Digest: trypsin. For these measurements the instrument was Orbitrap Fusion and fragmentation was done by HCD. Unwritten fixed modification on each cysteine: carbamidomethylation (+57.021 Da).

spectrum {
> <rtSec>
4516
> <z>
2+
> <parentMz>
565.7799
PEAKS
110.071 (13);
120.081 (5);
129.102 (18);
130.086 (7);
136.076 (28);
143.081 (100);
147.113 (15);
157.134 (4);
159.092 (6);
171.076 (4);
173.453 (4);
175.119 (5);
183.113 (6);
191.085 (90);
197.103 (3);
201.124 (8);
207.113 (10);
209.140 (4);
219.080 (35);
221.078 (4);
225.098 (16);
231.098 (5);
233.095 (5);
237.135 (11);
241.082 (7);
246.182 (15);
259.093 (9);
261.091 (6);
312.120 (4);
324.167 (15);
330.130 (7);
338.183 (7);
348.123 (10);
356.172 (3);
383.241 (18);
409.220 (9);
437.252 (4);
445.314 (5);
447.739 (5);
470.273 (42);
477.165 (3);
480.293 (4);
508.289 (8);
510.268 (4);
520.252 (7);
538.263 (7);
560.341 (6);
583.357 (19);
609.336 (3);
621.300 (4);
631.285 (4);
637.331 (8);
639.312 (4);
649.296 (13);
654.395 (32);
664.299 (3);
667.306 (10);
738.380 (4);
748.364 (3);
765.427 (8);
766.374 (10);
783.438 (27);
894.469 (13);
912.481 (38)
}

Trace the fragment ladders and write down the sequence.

For the precursor at m/z 565.7799 in charge state 2+, the neutral mass is 1129.545 Da.

From the C-terminus, the y series, with water plus one proton (19.018) as its origin:
y1 147.113: +128.095 = K
y2 246.182: +99.069 = V
y3 383.241: +137.059 = H
y4 470.273: +87.032 = S
y5 583.357: +113.084 = L/I
y6 654.395: +71.038 = A
y7 783.438: +129.043 = E
y8 912.481: +129.043 = E
Step from the last y ion to MH+: 218.07 = possibly A + M(+15.99), or M + S (order not shown)

Take a proton (1.007) as the start and read the b series from the N-terminus:
b2 219.080: +218.073 = possibly A + M(+15.99), or M + S (order not shown)
b3 348.123: +129.043 = E
b4 477.165: +129.042 = E

What the steps support is <218.073>EEALSHVK; they leave the rest open. L = Leu or Ile.

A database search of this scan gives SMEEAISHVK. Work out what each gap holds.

The gap of 218.073 is SM, calculated 218.073.
The whole peptide comes to 1129.544 Da, against 1129.545 measured.

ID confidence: 0.99
Identified fragments:
ion	m/z
a2	191.085
y4	470.273
y8	912.481
b2	219.080
y6	654.395
y7	783.438
y5	583.357
y3	383.241
y1-H2O	129.102
internal SH	225.098
y1	147.113
y2	246.182
internal SHV	324.167
immonium H	110.071
y8-H2O	894.469
internal HV	237.135
b3	348.123
internal EE	259.093
internal AISH	409.220
internal IS	201.124
y7-H2O	765.427
internal EE-H2O	241.082
y1-NH3	130.086
internal EEA	330.130
internal ISH	338.183
internal IS-H2O	183.113
internal ME	261.091
y8-H2O(2+)	447.739
internal EE-CO	231.098
internal ME-CO	233.095
internal EEA-H2O	312.120
internal HV-CO	209.140
internal ISHV	437.252
b4	477.165
internal SH-CO	197.103